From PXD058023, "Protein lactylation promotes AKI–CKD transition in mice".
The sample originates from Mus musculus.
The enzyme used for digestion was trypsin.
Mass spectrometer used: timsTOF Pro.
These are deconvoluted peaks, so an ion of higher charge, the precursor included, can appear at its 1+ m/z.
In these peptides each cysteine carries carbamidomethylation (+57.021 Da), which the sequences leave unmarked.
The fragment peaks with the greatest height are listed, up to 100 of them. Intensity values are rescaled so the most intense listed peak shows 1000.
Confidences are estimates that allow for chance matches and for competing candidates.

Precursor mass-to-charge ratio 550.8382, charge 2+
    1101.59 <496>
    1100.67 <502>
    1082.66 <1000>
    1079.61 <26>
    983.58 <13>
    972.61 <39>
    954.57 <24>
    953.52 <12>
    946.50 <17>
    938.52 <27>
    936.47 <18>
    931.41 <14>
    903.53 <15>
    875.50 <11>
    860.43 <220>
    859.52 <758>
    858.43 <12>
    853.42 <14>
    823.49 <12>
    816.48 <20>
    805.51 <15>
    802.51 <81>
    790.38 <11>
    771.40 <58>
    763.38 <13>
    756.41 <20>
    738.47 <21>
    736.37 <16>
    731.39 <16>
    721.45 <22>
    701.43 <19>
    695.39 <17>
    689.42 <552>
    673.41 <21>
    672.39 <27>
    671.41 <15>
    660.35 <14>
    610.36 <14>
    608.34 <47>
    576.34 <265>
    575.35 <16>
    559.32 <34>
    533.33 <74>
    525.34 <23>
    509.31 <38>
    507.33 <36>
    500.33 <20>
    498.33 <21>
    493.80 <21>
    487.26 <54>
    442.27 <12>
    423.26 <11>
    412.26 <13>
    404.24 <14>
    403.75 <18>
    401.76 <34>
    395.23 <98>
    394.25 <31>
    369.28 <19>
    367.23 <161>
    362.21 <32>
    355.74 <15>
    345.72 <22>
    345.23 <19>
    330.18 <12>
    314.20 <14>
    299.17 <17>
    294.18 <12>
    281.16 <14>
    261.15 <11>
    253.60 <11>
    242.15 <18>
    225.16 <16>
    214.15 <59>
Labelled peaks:
mz,ion
261.15,y2 +NK
362.21,y3 +T
576.34,y4 +K[hydroxyisobutyryl]
689.42,y5 +I
802.51,y6 +I
401.76,y6²⁺
859.52,y7 +G
972.61,y8 +I
242.15,b2 +QI
299.17,b3 +G
412.26,b4 +I
525.34,b5 +I
954.57,b8 +K[hydroxyisobutyryl]TN
559.32,y4-NH3
671.41,y5-H2O
672.39,y5-NH3
281.16,b3-H2O
394.25,b4-H2O
395.23,b4-NH3
507.33,b5-H2O
721.45,b6-H2O
823.49,b7-NH3
214.15,a2
1100.67,p
Proposed sequence: QIGIIK[hydroxyisobutyryl]TNK (prob. 90%)
Mods: hydroxyisobutyrylation on K6
Formula: C49H89N13O15
Calculated monoisotopic mass: 1099.6601 Da
Explained intensity: 49%
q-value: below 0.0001
Measured neutral mass: 1099.662 Da